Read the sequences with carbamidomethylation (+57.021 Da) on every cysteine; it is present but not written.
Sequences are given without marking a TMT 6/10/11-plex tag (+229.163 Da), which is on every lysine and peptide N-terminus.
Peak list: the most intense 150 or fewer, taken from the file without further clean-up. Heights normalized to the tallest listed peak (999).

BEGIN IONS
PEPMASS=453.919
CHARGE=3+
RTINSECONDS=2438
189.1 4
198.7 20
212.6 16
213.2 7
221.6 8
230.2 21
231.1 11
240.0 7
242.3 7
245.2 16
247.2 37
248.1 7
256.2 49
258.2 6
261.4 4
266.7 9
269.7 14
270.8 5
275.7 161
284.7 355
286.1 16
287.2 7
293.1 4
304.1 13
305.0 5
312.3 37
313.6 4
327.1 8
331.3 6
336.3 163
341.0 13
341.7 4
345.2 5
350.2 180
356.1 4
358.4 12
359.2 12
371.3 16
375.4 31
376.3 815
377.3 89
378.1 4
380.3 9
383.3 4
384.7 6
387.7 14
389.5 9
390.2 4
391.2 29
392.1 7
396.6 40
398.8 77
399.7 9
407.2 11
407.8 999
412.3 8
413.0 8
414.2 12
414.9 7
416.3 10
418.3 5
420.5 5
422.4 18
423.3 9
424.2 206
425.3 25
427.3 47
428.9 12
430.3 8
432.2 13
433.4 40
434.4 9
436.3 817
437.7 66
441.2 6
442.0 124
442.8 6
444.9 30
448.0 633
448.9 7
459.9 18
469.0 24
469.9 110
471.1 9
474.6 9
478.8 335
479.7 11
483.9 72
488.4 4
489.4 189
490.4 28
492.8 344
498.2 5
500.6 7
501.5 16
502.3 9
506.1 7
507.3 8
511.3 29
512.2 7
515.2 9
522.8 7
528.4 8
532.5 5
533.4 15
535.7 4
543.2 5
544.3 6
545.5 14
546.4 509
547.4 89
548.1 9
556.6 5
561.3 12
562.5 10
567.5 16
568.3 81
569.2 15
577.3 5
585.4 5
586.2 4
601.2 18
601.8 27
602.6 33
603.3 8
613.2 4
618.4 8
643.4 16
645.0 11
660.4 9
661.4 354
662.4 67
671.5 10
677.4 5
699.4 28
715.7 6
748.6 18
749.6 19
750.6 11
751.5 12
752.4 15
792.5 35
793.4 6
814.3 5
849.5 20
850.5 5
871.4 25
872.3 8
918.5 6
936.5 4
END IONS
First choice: GHSGMDGLK
Conf.: firm, 99%
PTMs: only the fixed ones; Matched intensity: 75%; Bond coverage: 7 of 8; From protein: Collagen alpha-2(I) chain (Col1a2, Q01149); Organism: Mus musculus; Observed mass: 1358.735 Da
Annotated peaks:
m/z 256.2: b3++
m/z 275.7: b4-H2O++
m/z 284.7: b4++
m/z 350.2: b5++
m/z 376.3: y1+
m/z 377.3: y1+ isotope
m/z 398.8: b6-H2O++
m/z 407.8: b6++
m/z 424.2: b2+
m/z 427.3: b7-H2O++
m/z 436.3: b7++
m/z 448.0: precursor-H2O+++
m/z 469.0: y7++
m/z 483.9: b8-H2O++
m/z 489.4: y2+
m/z 490.4: y2+ isotope
m/z 492.8: b8++
m/z 511.3: b3+
m/z 512.2: b3+ isotope
m/z 546.4: y3+
m/z 547.4: y3+ isotope
m/z 568.3: b4+
m/z 569.2: b4+ isotope
m/z 661.4: y4+
m/z 662.4: y4+ isotope
m/z 699.4: b5+
m/z 792.5: y5+
m/z 793.4: y5+ isotope
m/z 849.5: y6+
m/z 850.5: y6+ isotope
m/z 871.4: b7+
m/z 872.3: b7+ isotope

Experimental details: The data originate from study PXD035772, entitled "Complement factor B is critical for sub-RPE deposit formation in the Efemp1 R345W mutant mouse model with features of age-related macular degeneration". The biological material was derived from Mus musculus. Digestion of the proteins employed trypsin. MS2 spectra: CID, acquired on Orbitrap Fusion Lumos. The fragment scans are low resolution (about ±0.5 m/z).